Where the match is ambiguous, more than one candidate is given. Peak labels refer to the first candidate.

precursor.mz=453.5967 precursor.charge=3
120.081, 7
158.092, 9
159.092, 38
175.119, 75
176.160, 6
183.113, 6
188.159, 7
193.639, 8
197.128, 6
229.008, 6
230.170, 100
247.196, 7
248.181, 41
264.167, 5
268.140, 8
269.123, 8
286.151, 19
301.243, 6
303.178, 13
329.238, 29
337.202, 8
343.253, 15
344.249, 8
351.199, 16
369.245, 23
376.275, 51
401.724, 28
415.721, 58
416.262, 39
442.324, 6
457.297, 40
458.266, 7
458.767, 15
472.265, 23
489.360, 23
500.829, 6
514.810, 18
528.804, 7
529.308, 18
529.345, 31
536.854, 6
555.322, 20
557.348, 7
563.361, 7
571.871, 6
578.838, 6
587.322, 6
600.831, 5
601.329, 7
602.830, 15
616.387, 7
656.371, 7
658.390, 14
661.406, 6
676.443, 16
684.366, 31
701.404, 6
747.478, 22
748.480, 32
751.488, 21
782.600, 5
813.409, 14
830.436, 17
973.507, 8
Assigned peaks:
175.119: y1 +R
303.178: y2 +Q
416.262: y3 +L
529.345: y4 +L
658.390: y5 +E
973.507: y7 +WE
193.639: b1++ +(tmt)-R
351.199: b3++ +WE
830.436: b4 +E
415.721: b4++
472.265: b5++ +L
528.804: b6++ +L
158.092: y1-NH3
286.151: y2-NH3
555.322: b2-NH3
684.366: b3-NH3
813.409: b4-NH3
159.092: imm W
230.170: cleaved tag
Putative IDs:
1. (tmt)-RWEELLQR, firm
Modifications: a TMT 6/10/11-plex tag on the N-terminus; Calculated mass: 1357.7669 Da; Precursor error: +1.0 ppm; Matched intensity: 47%; Bonds covered: 6 of 7; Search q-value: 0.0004; From protein: 1-phosphatidylinositol 4,5-bisphosphate phosphodiesterase beta-2 (PLCB2, Q00722); Residues: 919-926; Taxon: Homo sapiens; Observed mass: 1357.768 Da; Residues whose order the peaks leave open: W2-E3

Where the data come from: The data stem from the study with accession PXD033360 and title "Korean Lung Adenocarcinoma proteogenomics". The sample derives from Homo sapiens. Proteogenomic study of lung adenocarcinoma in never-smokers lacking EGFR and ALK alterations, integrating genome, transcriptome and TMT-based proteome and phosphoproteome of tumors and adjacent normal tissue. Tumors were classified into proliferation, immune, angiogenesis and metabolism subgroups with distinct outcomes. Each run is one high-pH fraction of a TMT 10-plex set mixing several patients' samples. Conditions of this sample: material: lung tissue; clinical group: never-smoker lung adenocarcinoma without EGFR or ALK alteration; extract: tryptic peptides, high-pH reversed-phase fraction, global proteome; fraction: 6. For digestion, trypsin was used. Instrument used: Q Exactive. Fragmentation used: HCD.